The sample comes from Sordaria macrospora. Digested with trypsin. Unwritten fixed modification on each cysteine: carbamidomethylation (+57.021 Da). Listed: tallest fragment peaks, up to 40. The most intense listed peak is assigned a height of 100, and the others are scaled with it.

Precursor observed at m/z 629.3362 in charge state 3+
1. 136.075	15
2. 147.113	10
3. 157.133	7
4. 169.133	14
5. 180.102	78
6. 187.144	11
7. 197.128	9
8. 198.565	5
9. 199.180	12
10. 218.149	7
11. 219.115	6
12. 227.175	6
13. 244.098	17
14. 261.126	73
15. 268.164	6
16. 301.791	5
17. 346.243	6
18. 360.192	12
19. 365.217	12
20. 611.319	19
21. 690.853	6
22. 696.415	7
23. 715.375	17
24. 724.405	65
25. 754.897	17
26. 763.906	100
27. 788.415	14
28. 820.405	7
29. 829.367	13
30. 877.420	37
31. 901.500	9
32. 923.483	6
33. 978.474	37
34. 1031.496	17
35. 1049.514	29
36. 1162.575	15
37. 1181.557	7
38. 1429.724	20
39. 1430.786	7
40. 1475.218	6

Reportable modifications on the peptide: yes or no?
Yes. The peptide carries the following: oxidation on M2.

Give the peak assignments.
mz,ion
763.91,y15^2+
261.13,b2
724.41,b7
877.42,y8
978.47,y9
1049.51,y10
611.32,b6
754.90,y15-H2O^2+
715.38,y14^2+
1031.50,y10-H2O
1162.58,y11
365.22,internal PPGL
199.18,internal LL-CO
360.19,b3
147.11,y1
197.13,b2-CH4SO
820.41,y7
218.15,y2
346.24,y3
227.18,internal LL
268.16,internal PGL

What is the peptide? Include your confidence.
#1 LM[+15.9949]VPPGLLATGTDEEKAK (confidence 99%)

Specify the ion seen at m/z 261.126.
m/z 261.126 is labelled b2, which refers to the first 2 residues (LM), charge 1+.

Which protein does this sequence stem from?
Curved DNA-binding protein (SMACR_01860, A0A8S8ZYR5), residues 162 to 179.

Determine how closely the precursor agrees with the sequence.
Calculation gives m/z 629.3362, hence an error of +0.1 ppm.

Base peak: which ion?
The peak at m/z 763.906 comes from y15^2+, that is, the last 15 residues (PPGLLATGTDEEKAK), charge 2+.